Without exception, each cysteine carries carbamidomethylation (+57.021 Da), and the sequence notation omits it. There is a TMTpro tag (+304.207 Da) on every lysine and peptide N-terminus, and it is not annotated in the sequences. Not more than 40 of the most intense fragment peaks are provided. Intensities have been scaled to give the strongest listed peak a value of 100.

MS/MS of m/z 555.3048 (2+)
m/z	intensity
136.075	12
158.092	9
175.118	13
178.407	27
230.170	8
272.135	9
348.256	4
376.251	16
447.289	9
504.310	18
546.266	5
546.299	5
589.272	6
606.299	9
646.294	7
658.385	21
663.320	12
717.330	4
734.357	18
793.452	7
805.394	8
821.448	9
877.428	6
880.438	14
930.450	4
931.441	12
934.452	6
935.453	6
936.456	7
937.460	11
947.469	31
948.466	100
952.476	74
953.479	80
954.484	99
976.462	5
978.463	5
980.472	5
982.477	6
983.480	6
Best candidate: AAGPGYGGR (confidence 0.99)
Chemical formula: C42[13C]7H77N13[15N]2O14
Precursor error: +0.0 ppm
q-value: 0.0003
Protein match: Lipoma-preferred partner (LPP, Q93052)
Position in protein: 302-310
Fragment ions: immonium Y (136.075), y1-17 (158.092), y1 (175.118), y3-17 (272.135), a1 (348.256), b1 (376.251), b2 (447.289), b3 (504.310), p-18^2 (546.299), y6-17 (589.272), y6 (606.299), y7-17 (646.294), b5 (658.385), y7 (663.320), y8-17 (717.330), y8 (734.357), a6 (793.452), b6 (821.448)

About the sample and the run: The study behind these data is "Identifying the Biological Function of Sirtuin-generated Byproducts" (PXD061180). The sample comes from Homo sapiens. Experimental condition: strain: HCT116; material: cell lysate; extract: soluble fraction after 48-58 °C heat gradient; multiplexed treatments: water control, O-acetyl-ADP-ribose, ADP-ribose, nicotinamide, NAD, AMP (1 mM each). Protease used: trypsin. MS instrument: Orbitrap Fusion Lumos | fragmentation: HCD.